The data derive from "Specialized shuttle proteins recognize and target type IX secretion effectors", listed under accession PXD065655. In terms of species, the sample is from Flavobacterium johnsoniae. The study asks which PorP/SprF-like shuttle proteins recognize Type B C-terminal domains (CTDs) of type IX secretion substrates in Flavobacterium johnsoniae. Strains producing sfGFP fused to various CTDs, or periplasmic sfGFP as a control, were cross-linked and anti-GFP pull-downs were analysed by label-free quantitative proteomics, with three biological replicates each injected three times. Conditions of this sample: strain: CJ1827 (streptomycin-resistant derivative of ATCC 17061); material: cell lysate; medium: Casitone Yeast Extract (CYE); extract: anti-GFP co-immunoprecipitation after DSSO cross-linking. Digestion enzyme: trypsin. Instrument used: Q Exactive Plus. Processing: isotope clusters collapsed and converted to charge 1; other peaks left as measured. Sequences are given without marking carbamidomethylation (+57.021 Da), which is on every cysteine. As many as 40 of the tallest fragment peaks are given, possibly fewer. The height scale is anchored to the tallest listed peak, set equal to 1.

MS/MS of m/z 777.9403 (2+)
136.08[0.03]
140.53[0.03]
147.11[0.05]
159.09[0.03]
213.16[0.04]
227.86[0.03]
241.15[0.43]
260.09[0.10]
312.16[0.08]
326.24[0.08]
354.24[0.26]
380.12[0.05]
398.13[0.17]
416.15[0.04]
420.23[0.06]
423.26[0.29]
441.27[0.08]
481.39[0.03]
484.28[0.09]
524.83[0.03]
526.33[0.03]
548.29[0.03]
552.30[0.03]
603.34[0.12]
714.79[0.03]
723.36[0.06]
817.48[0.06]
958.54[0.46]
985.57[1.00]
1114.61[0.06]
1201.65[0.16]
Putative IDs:
1. [+27.9949]-VILSEPATITNAAVK [fairly confident, 85%]
Elemental formula: C69H119N17O23
Theoretical neutral mass: 1553.8665 Da
Mass error: -0.3 ppm
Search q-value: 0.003
From protein: T9SS type B sorting domain-containing protein (Fjoh_4934, A5FA40)
Residues: 613-627
Protein's organism: Flavobacterium johnsoniae
Precursor neutral mass: 1553.866 Da
Ion assignments: y1 147.11 | a2 213.16 | b2 241.15 | a3 326.24 | b3 354.24 | b4-H2O 423.26 | b4 441.27 | y10-H2O^2 484.28 | b5-H2O 552.30 | y6 603.34 | y8 817.48 | y10 985.57 | y11 1114.61 | y12 1201.65